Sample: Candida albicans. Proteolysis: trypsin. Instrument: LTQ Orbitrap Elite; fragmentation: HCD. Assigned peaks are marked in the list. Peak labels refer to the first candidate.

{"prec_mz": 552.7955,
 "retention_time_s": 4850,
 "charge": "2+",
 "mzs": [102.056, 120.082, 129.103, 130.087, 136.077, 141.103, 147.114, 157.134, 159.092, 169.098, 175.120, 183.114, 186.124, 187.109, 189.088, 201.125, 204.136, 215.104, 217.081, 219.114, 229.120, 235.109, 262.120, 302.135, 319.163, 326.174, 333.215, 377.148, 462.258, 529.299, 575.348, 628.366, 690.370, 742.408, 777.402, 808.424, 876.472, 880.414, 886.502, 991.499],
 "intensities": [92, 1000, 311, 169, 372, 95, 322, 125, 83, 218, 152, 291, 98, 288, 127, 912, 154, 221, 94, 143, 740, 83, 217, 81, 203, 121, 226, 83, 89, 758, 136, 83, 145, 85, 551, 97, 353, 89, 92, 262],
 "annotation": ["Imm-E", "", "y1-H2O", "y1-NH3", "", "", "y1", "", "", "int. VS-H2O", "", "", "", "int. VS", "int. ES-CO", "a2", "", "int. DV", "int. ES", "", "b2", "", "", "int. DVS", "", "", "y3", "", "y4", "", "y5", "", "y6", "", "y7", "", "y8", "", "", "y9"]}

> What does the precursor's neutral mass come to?
The neutral mass is 1103.576 Da, from (m/z − 1.00728) × 2.

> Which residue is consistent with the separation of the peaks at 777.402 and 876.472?
It works out to 99.070, which fits valine (V) (residue mass 99.068).

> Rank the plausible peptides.
LDVSDLESVK
Est. probability: 0.99
Other contenders: n/a

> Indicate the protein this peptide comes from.
Acylglycerone-phosphate reductase (AYR1, A0A1D8PJ12), residues 56 to 65.